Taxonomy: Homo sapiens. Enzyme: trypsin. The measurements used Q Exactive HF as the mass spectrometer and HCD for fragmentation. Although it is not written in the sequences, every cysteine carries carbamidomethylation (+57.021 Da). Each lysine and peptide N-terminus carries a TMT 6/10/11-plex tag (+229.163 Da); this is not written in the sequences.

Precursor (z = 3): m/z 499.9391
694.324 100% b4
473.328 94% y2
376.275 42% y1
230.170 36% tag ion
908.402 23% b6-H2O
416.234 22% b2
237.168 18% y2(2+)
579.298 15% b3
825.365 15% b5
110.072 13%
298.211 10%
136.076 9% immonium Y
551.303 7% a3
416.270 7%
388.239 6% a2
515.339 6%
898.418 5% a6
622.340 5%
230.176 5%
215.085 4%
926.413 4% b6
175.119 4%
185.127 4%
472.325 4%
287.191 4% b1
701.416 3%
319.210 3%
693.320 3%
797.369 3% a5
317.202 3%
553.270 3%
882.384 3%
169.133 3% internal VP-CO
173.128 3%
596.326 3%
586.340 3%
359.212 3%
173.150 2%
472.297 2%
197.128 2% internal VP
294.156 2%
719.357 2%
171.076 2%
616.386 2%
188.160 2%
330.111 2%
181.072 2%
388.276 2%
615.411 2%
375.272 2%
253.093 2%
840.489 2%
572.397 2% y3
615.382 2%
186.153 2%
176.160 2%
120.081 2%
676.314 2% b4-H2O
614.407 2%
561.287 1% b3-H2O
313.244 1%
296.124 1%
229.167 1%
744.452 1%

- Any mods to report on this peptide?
  Modifications to report: none.

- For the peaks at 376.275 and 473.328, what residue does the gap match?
  Here the gap is 97.053, a match for proline (P) with its residue mass of 97.053.

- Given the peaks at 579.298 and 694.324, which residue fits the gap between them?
  Observed 115.026, residue mass 115.027, matched to aspartate (D).

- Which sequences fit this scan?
  GEYDMTVPK
P(correct): 0.99

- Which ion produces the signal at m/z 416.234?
  The annotation at m/z 416.234 is b2, which stands for the first 2 residues (GE), charge 1+.

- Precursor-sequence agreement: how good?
  With a calculated m/z of 499.9390, the error comes to +0.3 ppm.

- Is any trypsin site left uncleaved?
  Missed cleavages: none.